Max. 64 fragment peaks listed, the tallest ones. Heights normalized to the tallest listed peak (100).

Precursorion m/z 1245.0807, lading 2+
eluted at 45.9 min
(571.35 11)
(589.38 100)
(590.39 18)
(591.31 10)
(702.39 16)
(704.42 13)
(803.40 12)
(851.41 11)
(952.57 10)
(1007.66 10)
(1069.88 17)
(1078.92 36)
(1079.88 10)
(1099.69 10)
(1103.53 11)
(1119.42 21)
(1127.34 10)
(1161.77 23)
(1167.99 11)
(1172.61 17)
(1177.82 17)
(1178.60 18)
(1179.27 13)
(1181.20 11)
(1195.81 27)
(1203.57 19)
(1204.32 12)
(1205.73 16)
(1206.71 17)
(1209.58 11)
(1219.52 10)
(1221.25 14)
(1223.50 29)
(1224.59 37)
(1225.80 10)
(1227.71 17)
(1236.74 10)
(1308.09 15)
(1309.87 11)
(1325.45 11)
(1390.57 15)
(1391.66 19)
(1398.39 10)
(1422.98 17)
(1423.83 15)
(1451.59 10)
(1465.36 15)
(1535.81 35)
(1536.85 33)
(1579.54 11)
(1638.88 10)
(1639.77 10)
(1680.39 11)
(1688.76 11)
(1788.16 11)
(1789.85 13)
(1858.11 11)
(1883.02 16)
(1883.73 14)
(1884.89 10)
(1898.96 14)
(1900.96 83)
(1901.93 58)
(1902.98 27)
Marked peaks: 589.38 (y5); 702.39 (y6); 803.40 (y7); 1390.57 (y12); 1638.88 (y14); 1898.96 (y16); 1078.92 (y18²⁺); 1209.58 (y20²⁺); 591.31 (b5); 704.42 (b6); 851.41 (b7); 952.57 (b8); 1099.69 (b9); 1535.81 (b13); 1900.96 (b16); 571.35 (y5-H2O); 1883.02 (b16-H2O); 590.39 (y5 13C); 1536.85 (b13 13C); 1639.77 (y14 13C); 1901.93 (b16 13C)
First choice: AFDEKLFTFHADIC[Trioxidation]TLPDTEK, probability 90%
Mods: trioxidation on C14 | Molecular formula: C111H165N25O38S | Matched intensity: 45% | Bond coverage: 11 of 20 | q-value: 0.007 | Measured neutral mass: 2488.147 Da

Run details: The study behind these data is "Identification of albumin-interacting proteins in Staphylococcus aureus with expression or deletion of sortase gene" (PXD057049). The sample was obtained from Staphylococcus aureus. Protein digestion was performed with trypsin. Precursors were fragmented using CID; instrument: LTQ Orbitrap Elite. Fragment masses are of low resolution, good to about 0.5 m/z.